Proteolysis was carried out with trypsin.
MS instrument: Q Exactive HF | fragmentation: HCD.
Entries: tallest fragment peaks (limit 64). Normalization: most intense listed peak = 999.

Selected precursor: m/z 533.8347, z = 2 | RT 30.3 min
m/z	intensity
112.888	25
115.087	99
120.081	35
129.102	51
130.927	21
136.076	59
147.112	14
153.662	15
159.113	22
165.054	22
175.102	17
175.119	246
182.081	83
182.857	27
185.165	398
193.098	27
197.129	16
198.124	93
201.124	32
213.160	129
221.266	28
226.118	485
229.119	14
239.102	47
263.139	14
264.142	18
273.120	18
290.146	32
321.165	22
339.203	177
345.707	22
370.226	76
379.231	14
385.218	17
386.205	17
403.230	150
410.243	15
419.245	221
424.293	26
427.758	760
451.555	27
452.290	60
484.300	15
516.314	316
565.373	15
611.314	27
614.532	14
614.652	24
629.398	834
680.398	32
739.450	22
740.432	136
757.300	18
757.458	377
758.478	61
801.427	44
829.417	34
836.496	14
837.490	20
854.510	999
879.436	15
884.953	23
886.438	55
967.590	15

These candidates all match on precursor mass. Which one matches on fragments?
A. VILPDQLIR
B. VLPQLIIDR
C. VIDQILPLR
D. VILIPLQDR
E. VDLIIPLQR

The answer is B. Matched b and y ions per candidate: 6 for A, 12 for B, 6 for C, 7 for D and 3 for E.

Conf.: high
Annotated peaks: 175.12 -> y1, 185.17 -> a2, 198.12 -> internal PQ-CO, 201.12 -> internal ID-CO, 213.16 -> b2, 226.12 -> internal PQ, 229.12 -> internal ID, 273.12 -> y2-NH3, 290.15 -> y2, 339.20 -> internal LPQ, 370.23 -> y6-H2O^2, 379.23 -> y6^2, 385.22 -> y3-H2O, 386.21 -> y3-NH3, 403.23 -> y3, 419.25 -> y7-NH3^2, 427.76 -> y7^2, 452.29 -> internal LPQL, 484.30 -> y8^2, 516.31 -> y4, 565.37 -> internal PQLII, 629.40 -> y5, 680.40 -> internal PQLIID, 739.45 -> y6-H2O, 740.43 -> y6-NH3, 757.46 -> y6, 836.50 -> y7-H2O, 837.49 -> y7-NH3, 854.51 -> y7, 967.59 -> y8